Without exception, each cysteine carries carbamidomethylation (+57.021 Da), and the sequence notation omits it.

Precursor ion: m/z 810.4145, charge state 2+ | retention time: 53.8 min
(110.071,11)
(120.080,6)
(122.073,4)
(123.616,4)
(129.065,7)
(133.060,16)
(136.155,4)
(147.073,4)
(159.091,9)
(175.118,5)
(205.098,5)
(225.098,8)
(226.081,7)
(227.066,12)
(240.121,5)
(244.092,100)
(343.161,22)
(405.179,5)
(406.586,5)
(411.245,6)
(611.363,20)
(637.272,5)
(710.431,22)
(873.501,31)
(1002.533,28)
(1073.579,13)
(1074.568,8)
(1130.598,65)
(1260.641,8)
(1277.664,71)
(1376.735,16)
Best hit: DQVFGAEYVSLHVR
Assignment confidence: 99%
Also possible: none
Chemical formula: C73H110N20O22; Share of listed intensity explained: 87%; Measured neutral mass: 1618.814 Da; Peptide ends: one end was not made by the enzyme; Residues whose order the peaks leave open: D1-Q2, S10-L11, H12-V13
Assignments: 175.118: y1 | 411.245: y3 | 611.363: y5 | 710.431: y6 | 873.501: y7 | 1002.533: y8 | 1073.579: y9 | 1130.598: y10 | 1277.664: y11 | 1376.735: y12 | 244.092: b2 | 343.161: b3 | 1260.641: y11-NH3 | 226.081: b2-H2O | 227.066: b2-NH3 | 129.065: internal GA | 205.098: internal FG | 405.179: internal FGAE | 110.071: immonium H | 120.080: immonium F

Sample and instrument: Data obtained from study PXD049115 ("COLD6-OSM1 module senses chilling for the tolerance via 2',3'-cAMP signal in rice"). Organism of origin: Oryza sativa. The study looks for proteins that interact with the rice chilling sensor COLD6. Chilling-treated seedlings of a transgenic line expressing COLD6ind-GFP were used for anti-GFP co-immunoprecipitation followed by mass spectrometry, in two independent experiments. Recorded for this sample: material: seedling; genotype: COLD6ind-GFP transgenic; treatment: chilling 4 °C; time: 1 h chilling, three-leaf stage; extract: anti-GFP co-immunoprecipitation. Enzyme: trypsin. Note that the data were acquired on Orbitrap Fusion Lumos with HCD fragmentation.